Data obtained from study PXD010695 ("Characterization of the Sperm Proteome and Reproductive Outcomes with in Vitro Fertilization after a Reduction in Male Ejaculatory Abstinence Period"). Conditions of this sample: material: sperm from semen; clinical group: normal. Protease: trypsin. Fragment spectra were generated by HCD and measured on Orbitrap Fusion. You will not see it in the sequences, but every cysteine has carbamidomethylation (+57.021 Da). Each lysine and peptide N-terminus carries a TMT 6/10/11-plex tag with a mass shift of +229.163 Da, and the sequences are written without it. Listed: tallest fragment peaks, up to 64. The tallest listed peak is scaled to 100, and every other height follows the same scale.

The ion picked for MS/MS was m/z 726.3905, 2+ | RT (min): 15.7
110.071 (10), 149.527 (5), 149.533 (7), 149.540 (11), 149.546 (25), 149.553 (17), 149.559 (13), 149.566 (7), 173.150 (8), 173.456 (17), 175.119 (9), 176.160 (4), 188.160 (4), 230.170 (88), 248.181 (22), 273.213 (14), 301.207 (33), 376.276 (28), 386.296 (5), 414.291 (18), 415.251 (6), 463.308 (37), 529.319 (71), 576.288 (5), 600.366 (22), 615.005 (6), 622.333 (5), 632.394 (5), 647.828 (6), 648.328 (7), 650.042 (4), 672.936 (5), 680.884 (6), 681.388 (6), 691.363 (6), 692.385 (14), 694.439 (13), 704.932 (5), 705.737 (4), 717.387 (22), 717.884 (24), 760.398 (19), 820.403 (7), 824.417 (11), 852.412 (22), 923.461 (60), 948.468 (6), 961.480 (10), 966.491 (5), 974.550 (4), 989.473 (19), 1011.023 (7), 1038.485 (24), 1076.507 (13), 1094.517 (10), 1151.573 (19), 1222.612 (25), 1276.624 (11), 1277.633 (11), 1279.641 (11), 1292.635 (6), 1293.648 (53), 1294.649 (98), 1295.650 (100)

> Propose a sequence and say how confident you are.
ALDYCHSK
How sure: near certain

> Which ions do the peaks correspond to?
imm(H) (110.071); whole tag (230.170); a1 (273.213); b1 (301.207); y1 (376.276); a2 (386.296); b2 (414.291); y2 (463.308); b3 (529.319); y7^2 (576.288); y3 (600.366); b4 (692.385); precursor-H2O^2 (717.387); precursor-H2O^2 M+1 (717.884); y4 (760.398); a5 (824.417); b5 (852.412); y5 (923.461); a6 (961.480); b6 (989.473); y6 (1038.485); b7 (1076.507); y7 (1151.573)

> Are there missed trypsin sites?
No, none.